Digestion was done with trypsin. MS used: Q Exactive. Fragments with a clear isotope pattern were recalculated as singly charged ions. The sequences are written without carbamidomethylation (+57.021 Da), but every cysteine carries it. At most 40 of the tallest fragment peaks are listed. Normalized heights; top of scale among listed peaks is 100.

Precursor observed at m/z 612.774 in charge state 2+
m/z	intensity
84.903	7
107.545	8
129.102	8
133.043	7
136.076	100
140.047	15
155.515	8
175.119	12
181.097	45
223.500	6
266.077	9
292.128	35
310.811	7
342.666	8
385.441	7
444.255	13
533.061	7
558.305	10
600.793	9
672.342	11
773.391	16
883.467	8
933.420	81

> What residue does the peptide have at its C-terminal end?
Arginine, written R.

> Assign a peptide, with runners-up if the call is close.
YQCTNNPATR
Confidence: confident, 99%

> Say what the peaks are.
175.119,y1
444.255,y4
558.305,y5
672.342,y6
773.391,y7
933.420,y8
292.128,b2
133.043,imm(C(cam))
136.076,imm(Y)

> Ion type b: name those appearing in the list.
b2.

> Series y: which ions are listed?
y1, y4, y5, y6, y7 and y8.

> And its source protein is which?
Uncharacterized protein (NEMVEDRAFT_v1g118229, A7SH93), residues 37 to 46 (not unique: other genes encoding it, 2).

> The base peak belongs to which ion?
What appears at m/z 136.076 is imm(Y), namely the immonium ion of tyrosine.